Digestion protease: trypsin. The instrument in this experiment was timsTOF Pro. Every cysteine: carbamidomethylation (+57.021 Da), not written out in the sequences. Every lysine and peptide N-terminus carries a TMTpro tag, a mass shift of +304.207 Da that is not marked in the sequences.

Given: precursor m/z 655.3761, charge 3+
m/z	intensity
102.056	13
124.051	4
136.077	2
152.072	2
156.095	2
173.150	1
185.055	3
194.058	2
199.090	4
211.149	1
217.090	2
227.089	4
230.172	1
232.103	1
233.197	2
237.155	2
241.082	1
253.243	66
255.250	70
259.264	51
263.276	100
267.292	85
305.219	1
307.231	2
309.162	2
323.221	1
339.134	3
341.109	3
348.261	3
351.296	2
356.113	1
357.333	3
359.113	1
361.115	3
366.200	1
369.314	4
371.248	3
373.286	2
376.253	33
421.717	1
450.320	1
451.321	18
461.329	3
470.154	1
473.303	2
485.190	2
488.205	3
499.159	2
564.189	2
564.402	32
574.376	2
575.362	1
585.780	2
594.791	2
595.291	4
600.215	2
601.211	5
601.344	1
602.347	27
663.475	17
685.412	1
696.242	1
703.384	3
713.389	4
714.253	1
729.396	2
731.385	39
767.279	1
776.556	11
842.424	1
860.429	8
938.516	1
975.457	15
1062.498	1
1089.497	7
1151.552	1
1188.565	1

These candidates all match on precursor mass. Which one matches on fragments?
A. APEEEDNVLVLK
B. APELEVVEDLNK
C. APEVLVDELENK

Selected: A, APEEEDNVLVLK. The counts of b and y ions that match are 12 for A, 4 for B and 4 for C.

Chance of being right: 99%
Ion assignments: imm. E 102.056; a1 348.261; b1 376.253; y1 451.321; b2 473.303; internal-PEEE 485.190; y2 564.402; internal-PEEED 600.215; b3 602.347; y3 663.475; internal-PEEEDN 714.253; b4 731.385; y4 776.556; b5-H2O 842.424; b5 860.429; b6 975.457; b7 1089.497; b8 1188.565